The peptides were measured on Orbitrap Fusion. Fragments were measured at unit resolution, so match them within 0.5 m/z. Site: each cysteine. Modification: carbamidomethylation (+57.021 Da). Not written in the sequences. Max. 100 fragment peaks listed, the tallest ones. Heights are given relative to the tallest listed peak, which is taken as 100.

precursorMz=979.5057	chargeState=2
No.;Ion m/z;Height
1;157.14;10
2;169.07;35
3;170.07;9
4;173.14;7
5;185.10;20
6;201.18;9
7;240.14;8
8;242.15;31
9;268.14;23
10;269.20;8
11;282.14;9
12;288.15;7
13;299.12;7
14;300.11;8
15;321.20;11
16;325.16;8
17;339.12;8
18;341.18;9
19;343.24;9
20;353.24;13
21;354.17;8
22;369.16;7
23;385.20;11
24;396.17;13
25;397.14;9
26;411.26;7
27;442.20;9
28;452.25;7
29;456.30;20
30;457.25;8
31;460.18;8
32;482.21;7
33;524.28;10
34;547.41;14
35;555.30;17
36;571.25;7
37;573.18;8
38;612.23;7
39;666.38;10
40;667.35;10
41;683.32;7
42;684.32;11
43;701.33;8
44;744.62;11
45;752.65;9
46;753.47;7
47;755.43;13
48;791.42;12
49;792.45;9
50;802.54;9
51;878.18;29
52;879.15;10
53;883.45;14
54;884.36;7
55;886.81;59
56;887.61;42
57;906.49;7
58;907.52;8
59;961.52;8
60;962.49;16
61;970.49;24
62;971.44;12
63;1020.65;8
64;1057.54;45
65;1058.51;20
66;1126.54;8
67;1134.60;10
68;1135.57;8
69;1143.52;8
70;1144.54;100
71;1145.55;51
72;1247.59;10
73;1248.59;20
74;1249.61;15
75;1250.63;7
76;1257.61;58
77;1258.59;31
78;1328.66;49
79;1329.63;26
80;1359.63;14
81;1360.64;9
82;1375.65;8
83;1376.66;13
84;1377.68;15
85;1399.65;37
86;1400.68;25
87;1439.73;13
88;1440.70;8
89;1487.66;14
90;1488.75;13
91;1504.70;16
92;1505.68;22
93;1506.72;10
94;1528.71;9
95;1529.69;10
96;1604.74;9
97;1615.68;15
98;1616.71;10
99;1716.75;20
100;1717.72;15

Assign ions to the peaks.
185.10,y1
242.15,b2
325.16,b3-H2O
343.24,b3
385.20,y3
456.30,y4
457.25,y4 13C
555.30,y5
612.23,b6-H2O
666.38,y6-H2O
683.32,b7-H2O
684.32,y6 or b7-NH3
701.33,b7
755.43,y7
883.45,y8
1057.54,y10
1126.54,y11-H2O
1144.54,y11
1145.55,y11 13C
1257.61,y12
1258.59,y12 13C
1328.66,y13
1329.63,y13 13C
1375.65,a14
1399.65,y14
1400.68,y14 13C
1528.71,y15
1529.69,y15 13C
1615.68,y16
1616.71,y16 13C
1716.75,y17
1717.72,y17 13C

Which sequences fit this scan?
LQTSEAALSSSQAEVASLR(+10.01)
Est. probability: 0.99